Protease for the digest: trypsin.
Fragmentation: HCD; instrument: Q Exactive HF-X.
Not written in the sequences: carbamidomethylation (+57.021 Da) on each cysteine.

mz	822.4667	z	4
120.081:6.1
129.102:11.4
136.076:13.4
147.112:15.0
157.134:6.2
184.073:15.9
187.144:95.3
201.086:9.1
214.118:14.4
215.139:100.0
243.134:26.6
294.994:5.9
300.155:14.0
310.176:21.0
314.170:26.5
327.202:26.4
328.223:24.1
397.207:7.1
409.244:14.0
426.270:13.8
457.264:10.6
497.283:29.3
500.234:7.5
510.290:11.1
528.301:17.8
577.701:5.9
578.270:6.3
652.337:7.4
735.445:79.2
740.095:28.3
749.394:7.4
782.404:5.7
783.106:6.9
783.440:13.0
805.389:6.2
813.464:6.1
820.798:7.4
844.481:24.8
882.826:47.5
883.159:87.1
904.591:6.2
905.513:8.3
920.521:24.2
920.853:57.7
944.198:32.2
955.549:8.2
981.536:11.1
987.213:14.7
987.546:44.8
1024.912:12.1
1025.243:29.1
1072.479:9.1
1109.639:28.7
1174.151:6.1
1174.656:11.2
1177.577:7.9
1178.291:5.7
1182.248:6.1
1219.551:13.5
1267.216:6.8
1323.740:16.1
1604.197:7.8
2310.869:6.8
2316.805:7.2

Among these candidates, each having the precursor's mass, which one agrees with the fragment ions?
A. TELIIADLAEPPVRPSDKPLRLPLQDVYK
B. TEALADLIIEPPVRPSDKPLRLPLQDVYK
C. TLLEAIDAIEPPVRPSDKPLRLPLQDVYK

The answer is C, TLLEAIDAIEPPVRPSDKPLRLPLQDVYK. Matched b and y ions per candidate: 14 for A, 10 for B and 21 for C.

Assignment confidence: 98%
Assignments:
215.139  b2
187.144  a2
883.159  y23³⁺ 13C
735.445  y12²⁺
920.853  y24³⁺ 13C
882.826  y23³⁺
987.546  y26³⁺ 13C
944.198  y25³⁺
1025.243  y27³⁺ 13C
1109.639  y19²⁺
740.095  y19³⁺
243.134  int. LE
314.170  int. LEA
844.481  y22³⁺
920.521  y24³⁺
328.223  b3
310.176  y2
528.301  b5
1323.740  y23²⁺
147.112  y1
987.213  y26³⁺
409.244  y3
300.155  int. AID
136.076  Imm-Y
783.440  y20³⁺ 13C
1024.912  y27³⁺
129.102  y1-H2O
1174.656  y20²⁺ 13C
510.290  b5-H2O
457.264  b4
201.086  int. EA
652.337  y5
820.798  y21³⁺
783.106  y20³⁺
1174.151  y20²⁺